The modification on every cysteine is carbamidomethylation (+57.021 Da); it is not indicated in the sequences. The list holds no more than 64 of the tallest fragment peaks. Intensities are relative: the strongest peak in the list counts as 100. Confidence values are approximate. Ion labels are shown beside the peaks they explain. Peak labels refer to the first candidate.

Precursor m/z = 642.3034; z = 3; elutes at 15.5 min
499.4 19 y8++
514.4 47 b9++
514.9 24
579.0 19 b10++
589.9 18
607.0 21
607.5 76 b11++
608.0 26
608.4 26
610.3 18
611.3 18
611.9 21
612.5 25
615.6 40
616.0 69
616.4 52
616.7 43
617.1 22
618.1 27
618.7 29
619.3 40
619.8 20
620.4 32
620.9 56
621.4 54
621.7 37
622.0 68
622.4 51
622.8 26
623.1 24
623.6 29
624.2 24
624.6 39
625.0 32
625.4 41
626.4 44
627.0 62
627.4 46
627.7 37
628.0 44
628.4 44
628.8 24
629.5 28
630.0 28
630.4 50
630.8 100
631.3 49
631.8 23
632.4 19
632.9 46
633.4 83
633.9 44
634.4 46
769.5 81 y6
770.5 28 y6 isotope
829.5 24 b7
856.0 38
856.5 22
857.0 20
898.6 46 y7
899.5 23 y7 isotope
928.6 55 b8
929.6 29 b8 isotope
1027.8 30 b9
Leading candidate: [Dimethyl]-SLENELDVVEGM[Oxidation]QFDR
Certainty: 0.20
Other possibilities: AQATTQANIQESAPHAGTE (0.15)

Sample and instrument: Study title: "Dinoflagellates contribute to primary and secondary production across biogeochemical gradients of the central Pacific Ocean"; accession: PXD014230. Experimental condition: organism: marine plankton community; material: particulate biomass on filter; setting: 200 m depth; station: 5. Digested with trypsin. Mass spectrometer: Orbitrap Fusion. The fragment scans are low resolution (about ±0.5 m/z).